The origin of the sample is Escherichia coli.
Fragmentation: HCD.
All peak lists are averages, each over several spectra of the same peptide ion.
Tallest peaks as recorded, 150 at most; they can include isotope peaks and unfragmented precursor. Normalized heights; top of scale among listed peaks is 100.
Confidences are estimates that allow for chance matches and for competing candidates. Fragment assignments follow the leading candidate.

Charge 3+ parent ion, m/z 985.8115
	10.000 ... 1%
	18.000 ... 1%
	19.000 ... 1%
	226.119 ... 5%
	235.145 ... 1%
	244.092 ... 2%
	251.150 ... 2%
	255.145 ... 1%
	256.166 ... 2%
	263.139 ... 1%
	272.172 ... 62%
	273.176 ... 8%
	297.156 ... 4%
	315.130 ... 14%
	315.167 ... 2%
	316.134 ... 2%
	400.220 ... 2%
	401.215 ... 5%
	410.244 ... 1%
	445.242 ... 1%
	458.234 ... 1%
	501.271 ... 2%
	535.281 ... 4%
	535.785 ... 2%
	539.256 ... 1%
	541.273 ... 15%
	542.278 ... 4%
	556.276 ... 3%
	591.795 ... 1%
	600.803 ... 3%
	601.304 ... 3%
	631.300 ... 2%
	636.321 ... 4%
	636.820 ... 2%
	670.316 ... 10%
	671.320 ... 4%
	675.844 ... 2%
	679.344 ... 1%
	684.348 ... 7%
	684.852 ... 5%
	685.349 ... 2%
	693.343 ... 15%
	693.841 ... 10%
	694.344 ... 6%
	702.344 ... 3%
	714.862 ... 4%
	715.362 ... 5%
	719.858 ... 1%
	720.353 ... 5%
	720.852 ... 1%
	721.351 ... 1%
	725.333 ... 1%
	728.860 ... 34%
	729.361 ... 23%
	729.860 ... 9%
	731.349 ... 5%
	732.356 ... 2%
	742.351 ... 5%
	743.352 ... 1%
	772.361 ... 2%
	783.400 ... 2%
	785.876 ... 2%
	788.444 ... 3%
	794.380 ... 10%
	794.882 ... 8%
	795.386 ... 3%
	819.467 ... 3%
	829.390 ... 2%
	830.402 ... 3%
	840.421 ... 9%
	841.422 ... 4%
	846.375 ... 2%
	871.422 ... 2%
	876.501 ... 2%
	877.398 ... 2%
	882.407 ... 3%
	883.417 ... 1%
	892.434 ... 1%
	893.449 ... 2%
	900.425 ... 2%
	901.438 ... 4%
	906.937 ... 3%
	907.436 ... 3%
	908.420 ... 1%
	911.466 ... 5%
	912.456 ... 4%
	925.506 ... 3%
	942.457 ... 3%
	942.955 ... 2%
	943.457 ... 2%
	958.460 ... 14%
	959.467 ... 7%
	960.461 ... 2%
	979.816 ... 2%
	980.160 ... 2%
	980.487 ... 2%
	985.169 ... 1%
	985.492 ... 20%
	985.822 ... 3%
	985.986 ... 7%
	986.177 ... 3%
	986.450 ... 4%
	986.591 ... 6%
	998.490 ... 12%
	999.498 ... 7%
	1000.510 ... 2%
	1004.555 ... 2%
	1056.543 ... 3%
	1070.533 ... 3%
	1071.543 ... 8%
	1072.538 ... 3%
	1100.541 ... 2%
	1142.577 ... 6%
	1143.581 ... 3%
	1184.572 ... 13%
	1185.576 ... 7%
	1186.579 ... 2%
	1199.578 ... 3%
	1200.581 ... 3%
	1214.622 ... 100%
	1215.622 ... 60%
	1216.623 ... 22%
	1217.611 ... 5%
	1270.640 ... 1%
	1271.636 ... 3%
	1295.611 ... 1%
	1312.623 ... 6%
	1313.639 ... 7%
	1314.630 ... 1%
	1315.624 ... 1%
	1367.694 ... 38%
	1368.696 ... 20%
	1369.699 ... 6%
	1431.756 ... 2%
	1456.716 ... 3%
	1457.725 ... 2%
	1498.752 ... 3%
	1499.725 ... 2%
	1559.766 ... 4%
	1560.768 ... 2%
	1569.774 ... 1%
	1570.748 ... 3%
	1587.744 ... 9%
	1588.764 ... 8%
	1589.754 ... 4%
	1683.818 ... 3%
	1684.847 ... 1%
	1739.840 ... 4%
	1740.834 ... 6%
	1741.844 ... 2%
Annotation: y3 +PER 401.215; y5 +TE 631.300; y6 +A 702.344; y7 +Q 830.402; y8 +A 901.438; y9 +G 958.460; y10 +L 1071.543; y11 +A 1142.577; y12 +Q 1270.640; y13 +P 1367.694; y13(2+) 684.348; y15 +AM 1569.774; b7 788.444; b8 +H 925.506; b10(2+) +GS 535.281; b11(2+) +M 600.803; b12 +A 1271.636; b12(2+) 636.321; y13-17(2+) 675.844; b11-18(2+) 591.795; b14-18(2+) 720.353; b15-18(2+) 785.876; precursor-18(3+) 979.816; precursor(3+) 985.822; internal PQA 297.156; internal PQAL 410.244; b10(2+) 13C 535.785; b11(2+) 13C 601.304; b12(2+) 13C 636.820; y13(2+) 13C 684.852; y13(2+) 13C2 685.349; b14-18(2+) 13C 720.852; b14-18(2+) 13C2 721.351; y9 13C 959.467; y9 13C2 960.461; precursor-18(3+) 13C 980.160; precursor-18(3+) 13C2 980.487; y10 13C 1072.538; y11 13C 1143.581; y13 13C 1368.696; y13 13C2 1369.699
Top candidate: RLLGSFNHGSMAN[Deamidated]AMPQALGAQATEPER
Confidence: 0.85
Close rivals: RLLGSFNHGSMANAMPQ[Deamidated]ALGAQATEPER (0.10)
These differ only in where the modification sits.
Explained intensity: 21% | Cleavages seen: 16 of 27 | Order taken from the database: R1-N7, G9-S10, A14-M15, T24-E25, P26-R28